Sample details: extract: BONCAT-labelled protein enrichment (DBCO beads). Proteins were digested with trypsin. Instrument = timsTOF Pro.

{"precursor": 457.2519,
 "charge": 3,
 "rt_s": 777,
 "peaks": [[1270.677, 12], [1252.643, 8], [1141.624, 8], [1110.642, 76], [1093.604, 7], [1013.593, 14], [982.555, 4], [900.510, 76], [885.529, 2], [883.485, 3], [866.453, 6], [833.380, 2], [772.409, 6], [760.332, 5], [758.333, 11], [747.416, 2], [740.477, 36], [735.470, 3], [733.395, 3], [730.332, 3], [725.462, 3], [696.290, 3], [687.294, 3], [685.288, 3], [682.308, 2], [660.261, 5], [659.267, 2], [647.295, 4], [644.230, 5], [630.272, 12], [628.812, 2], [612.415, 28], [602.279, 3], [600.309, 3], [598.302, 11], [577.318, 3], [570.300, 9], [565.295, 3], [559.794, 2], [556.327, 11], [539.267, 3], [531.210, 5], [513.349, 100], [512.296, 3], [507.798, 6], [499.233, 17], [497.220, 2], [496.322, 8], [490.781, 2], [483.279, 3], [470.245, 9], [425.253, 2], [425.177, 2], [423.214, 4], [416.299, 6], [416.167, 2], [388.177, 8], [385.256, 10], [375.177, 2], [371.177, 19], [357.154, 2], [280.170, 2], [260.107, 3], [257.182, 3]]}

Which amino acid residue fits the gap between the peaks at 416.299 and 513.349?
For a gap of 97.050, the match is proline (P), with residue mass 97.053.

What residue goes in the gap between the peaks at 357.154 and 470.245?
The gap comes to 113.091. The residue that fits is leucine or isoleucine (L/I), residue mass 113.084.

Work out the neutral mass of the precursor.
1368.734 Da = 3 × (m/z − 1.00728).

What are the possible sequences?
VC[Carbamidomethyl]PIC[Carbamidomethyl]QVPIRK [99%]

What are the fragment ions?
y4 at 513.349 | y7 at 900.510 | y9 at 1110.642 | y6 at 740.477 | y5 at 612.415 | C[Carbamidomethyl]PI internal at 371.177 | PIC[Carbamidomethyl]Q internal at 499.233 | y8 at 1013.593 | b5 at 630.272 | y10 at 1270.677 | PIC[Carbamidomethyl]QV internal at 598.302 | b6 at 758.333 | b4 at 470.245 | y4-NH3 at 496.322 | y9-NH3 at 1093.604 | y3 at 416.299 | b2 at 260.107 | a5 at 602.279 | y4++ at 257.182 | y7-NH3 at 883.485 | b3 at 357.154